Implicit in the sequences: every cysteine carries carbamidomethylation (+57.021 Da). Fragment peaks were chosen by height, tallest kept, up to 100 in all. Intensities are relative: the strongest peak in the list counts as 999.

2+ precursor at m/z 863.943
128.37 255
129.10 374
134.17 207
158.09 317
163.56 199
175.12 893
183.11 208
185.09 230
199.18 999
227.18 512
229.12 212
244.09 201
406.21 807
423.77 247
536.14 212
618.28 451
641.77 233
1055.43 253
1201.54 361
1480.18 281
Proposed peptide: LLLDAGANVNQPDSSGR
Reliability: 0.90
PTMs: none; Formula: C71H119N23O27; Matched intensity: 64%; Bond coverage: 5 of 16; Protein match: Uncharacterized protein (CHLRE_03g177550v5, A0A2K3DXI5); Taxon: Chlamydomonas reinhardtii
Fragment annotation: 158.09 y1-NH3, 175.12 y1, 199.18 a2, 227.18 b2, 229.12 int. LD, 244.09 int. DAG, 406.21 y4, 618.28 y6, 1201.54 y12

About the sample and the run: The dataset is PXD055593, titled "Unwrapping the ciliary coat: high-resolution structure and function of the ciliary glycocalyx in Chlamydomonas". The specimen is from Chlamydomonas reinhardtii. Conditions of this sample: strain: M32; genotype: wild type; material: isolated cilia. Digested with trypsin. These are HCD spectra acquired on Q Exactive HF.